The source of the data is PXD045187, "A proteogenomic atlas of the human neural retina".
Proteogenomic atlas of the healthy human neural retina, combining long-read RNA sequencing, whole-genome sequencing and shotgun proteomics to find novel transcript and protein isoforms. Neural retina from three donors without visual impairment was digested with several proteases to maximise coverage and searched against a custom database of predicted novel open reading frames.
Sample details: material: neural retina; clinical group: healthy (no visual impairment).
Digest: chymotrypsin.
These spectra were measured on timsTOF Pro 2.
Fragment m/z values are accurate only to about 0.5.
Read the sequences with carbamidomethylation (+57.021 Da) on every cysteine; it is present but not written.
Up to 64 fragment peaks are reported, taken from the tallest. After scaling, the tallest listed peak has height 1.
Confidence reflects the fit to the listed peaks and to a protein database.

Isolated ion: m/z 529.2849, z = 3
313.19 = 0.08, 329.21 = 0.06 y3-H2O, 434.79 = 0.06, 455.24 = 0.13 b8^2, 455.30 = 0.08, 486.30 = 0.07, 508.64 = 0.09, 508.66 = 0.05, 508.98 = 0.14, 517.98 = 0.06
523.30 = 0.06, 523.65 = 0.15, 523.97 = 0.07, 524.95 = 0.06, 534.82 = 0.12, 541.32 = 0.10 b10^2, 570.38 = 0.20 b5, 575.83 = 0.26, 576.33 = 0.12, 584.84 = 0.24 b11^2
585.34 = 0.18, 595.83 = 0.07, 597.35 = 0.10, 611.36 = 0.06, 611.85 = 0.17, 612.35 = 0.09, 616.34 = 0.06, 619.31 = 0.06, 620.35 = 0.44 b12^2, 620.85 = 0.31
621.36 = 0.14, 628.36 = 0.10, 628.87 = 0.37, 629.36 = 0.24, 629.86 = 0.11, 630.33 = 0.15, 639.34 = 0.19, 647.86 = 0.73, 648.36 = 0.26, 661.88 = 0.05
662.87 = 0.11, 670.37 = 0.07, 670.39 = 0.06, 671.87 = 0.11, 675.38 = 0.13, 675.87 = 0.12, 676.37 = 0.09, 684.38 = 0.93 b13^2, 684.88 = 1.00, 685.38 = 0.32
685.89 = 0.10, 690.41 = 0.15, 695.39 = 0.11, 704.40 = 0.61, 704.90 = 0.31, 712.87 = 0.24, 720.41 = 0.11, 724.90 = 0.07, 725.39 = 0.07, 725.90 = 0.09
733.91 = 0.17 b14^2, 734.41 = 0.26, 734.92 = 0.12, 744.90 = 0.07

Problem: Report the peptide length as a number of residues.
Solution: 15 residues long.

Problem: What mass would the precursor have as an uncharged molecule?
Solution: (m/z − 1.00728) × 3 = 1584.833 Da.

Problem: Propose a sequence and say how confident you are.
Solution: AKKIEPELDGSAQVT (0.99)

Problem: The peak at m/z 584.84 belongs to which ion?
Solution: It is b11^2 at m/z 584.84: the first 11 residues (AKKIEPELDGS), charge 2+.